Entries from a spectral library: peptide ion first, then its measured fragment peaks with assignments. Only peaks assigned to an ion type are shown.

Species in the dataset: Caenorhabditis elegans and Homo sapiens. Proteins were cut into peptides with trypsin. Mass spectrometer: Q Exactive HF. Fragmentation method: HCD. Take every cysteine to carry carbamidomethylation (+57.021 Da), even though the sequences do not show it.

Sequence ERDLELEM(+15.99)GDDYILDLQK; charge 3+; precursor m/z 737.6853
m/z 199.1801 (I 0.18)[int(IL-CO)] m/z 201.1234 (I 0.17)[int(DL-CO)] m/z 205.0648 (I 0.13)[int(M(+15.99)G)]
m/z 215.1389 (I 0.14)[int(LE-CO)] m/z 227.1749 (I 0.11)[int(IL)] m/z 229.1185 (I 0.18)[int(DL)]
m/z 242.1500 (I 0.25)[int(LQ)] m/z 243.1324 (I 0.23)[int(LE)] m/z 257.1599 (I 0.17)[y2-H2O]
m/z 258.1441 (I 0.37)[y2-NH3] m/z 259.0734 (I 0.18)[int(EM(+15.99)-H2O)] m/z 275.1711 (I 0.25)[y2]
m/z 277.0846 (I 0.19)[int(EM(+15.99))] m/z 342.2027 (I 0.21)[int(ILD)] m/z 388.2555 (I 0.42)[y3]
m/z 401.1767 (I 0.15)[b3] m/z 435.1181 (I 0.13)[int(M(+15.99)GDD)] m/z 503.2809 (I 0.59)[y4]
m/z 514.2668 (I 0.22)[b4] m/z 615.3105 (I 0.11)[a5] m/z 616.3669 (I 0.93)[y5]
m/z 625.2943 (I 0.19)[b5-H2O] m/z 643.3040 (I 1.00)[b5] m/z 728.3920 (I 0.19)[a6]
m/z 729.4516 (I 0.54)[y6] m/z 756.3903 (I 0.64)[b6] m/z 857.4348 (I 0.23)[a7]
m/z 867.4232 (I 0.14)[b7-H2O] m/z 885.4316 (I 0.83)[b7] m/z 892.5094 (I 0.18)[y7]
m/z 1007.5423 (I 0.20)[y8] m/z 1122.5608 (I 0.11)[y9] m/z 1179.5941 (I 0.22)[y10]
m/z 1255.5464 (I 0.16)[b11-CH4SO] m/z 1319.5481 (I 0.21)[b11] m/z 1482.5941 (I 0.11)[b12]
Estimated confidence: 0.99